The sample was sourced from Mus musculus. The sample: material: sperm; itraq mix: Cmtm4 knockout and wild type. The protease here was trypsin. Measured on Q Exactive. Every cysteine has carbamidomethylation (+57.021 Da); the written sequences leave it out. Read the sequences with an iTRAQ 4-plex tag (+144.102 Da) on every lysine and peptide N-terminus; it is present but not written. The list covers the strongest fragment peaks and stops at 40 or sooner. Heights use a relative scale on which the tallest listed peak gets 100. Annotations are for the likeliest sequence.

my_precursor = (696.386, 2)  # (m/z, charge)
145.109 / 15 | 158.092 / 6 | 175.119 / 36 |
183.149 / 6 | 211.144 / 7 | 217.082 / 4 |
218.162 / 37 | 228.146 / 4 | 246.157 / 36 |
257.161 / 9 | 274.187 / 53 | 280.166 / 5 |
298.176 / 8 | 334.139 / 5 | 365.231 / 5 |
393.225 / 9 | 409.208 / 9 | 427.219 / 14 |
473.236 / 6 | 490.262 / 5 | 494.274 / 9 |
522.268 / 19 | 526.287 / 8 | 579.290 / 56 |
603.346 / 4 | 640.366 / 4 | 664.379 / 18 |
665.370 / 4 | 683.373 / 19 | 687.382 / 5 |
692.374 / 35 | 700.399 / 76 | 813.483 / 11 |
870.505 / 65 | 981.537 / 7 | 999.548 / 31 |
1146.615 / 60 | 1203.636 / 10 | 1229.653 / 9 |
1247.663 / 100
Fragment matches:
  175.119 y1
  274.187 y2
  490.262 y4
  603.346 y5
  700.399 y6
  813.483 y7
  870.505 y8
  999.548 y9
  1146.615 y10
  246.157 b1
  393.225 b2
  522.268 b3
  579.290 b4
  692.374 b5
  158.092 y1-NH3
  257.161 y2-NH3
  473.236 y4-NH3
  683.373 y6-NH3
  981.537 y9-H2O
  218.162 a1
  365.231 a2
  494.274 a3
  664.379 a5
  687.382 precursor-H2O++
  183.149 int LP-CO
  211.144 int LP
  217.082 int SE
  280.166 int PLS-H2O
  298.176 int PLS
  334.139 int FEG
  427.219 int PLSE
  526.287 int PLSEV
  145.109 tag ion
Top candidate: TFEGLPLSEVR (high)
Formula: C60[13C]3H102N15[15N]O19
Matched intensity: 83%
Bonds covered: 9 of 10
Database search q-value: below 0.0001
Taxon: Mus musculus
Measured neutral mass: 1390.757 Da